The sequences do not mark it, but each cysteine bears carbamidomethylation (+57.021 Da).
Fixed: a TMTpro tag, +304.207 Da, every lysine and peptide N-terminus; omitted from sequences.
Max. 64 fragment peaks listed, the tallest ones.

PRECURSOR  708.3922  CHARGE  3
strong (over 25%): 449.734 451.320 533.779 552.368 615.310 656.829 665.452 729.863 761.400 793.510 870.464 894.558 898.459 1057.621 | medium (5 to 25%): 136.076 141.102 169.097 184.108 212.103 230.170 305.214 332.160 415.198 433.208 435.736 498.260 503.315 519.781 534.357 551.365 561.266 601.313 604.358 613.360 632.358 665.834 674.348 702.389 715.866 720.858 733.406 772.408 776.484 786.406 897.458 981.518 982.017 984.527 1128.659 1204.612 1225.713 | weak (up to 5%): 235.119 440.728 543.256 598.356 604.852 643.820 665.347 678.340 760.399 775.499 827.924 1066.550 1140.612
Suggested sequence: PTEEHPAYTQITK [99%]
Precursor mass error: -0.4 ppm | Share of listed intensity explained: 85% | Backbone bonds with an ion: 11 of 12 | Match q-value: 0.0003 | Protein's organism: Mus musculus | Observed mass: 2122.155 Da
Peaks accounted for: imm(Y) at 136.076, internal PA-CO at 141.102, internal PA at 169.097, internal HP at 235.119, cleaved tag at 305.214, internal PAY at 332.160, internal PAYT at 433.208, b5-H2O 2+ at 440.728, b5 2+ at 449.734, y1 at 451.320, b6 2+ at 498.260, b2 at 503.315, b7 2+ at 533.779, y2-H2O at 534.357, y2 at 552.368, internal PAYTQ at 561.266, a3 at 604.358, y8-NH3 2+ at 604.852, y8 2+ at 613.360, b8 2+ at 615.310, b3 at 632.358, b9-H2O 2+ at 656.829, y3 at 665.452, b9 2+ at 665.834, internal PAYTQI at 674.348, prec-H2O 3+ at 702.389, b10-H2O 2+ at 720.858, b10 2+ at 729.863, a4 at 733.406, b4 at 761.400, y4-H2O at 775.499, y4-NH3 at 776.484, b11 2+ at 786.406, y4 at 793.510, b12-H2O 2+ at 827.924, a5 at 870.464, y5 at 894.558, b5 at 898.459, y6 at 1057.621, b7 at 1066.550, y7 at 1128.659, y8 at 1225.713

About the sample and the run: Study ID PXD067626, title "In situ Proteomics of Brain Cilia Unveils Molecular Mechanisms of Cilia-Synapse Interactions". The sample material stems from Mus musculus. Sample details: extract: streptavidin-enriched biotinylated proteins; fraction: fraction 5. Protease used: trypsin. Peptide fragmentation: HCD.